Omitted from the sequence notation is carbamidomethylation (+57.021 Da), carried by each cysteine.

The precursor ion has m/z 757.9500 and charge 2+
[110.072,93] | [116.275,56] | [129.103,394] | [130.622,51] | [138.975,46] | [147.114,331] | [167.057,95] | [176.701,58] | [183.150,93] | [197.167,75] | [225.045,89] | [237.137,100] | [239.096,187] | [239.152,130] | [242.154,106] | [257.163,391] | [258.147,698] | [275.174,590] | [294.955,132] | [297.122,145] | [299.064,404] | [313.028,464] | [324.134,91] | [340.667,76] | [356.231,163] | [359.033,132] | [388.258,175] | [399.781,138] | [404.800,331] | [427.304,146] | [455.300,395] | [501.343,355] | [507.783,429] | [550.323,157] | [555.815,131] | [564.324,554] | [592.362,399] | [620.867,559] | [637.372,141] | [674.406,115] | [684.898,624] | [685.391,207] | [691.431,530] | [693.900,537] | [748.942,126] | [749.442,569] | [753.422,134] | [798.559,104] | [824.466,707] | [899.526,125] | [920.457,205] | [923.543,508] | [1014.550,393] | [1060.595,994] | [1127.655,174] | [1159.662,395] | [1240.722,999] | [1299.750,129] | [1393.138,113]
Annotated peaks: 147.114 = y1 +K, 275.174 = y2 +Q, 388.258 = y3 +I, 501.343 = y4 +L, 753.422 = y6 +HD, 824.466 = y7 +A, 923.543 = y8 +V, 1060.595 = y9 +H, 1159.662 = y10 +V, 693.900 = y12 2+ +NL, 356.231 = b3 +KNL, 455.300 = b4 +V, 592.362 = b5 +H, 691.431 = b6 +V, 899.526 = b8 +AH, 1014.550 = b9 +D, 507.783 = b9 2+, 1127.655 = b10 +L, 564.324 = b10 2+, 1240.722 = b11 +I, 620.867 = b11 2+, 684.898 = b12 2+ +Q, 129.103 = y1-H2O, 257.163 = y2-H2O, 258.147 = y2-NH3, 685.391 = y12-NH3 2+, 674.406 = b6-NH3, 555.815 = b10-NH3 2+, 427.304 = a4, 748.942 = prec-H2O 2+, 749.442 = prec-NH3 2+, 237.137 = internal VH, 324.134 = internal AHD, 110.072 = immonium H
Suggested sequence: KNLVHVAHDLIQK [very strong, 99%]
PTMs: none
Chemical formula: C68H115N21O18
Calculated mass: 1513.8729 Da
Error: +8.3 ppm
Intensity explained: 78%
Bond coverage: 11 of 12
Residues whose order the peaks leave open: N2-L3

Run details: Taxonomy: Homo sapiens. Frag. method: HCD.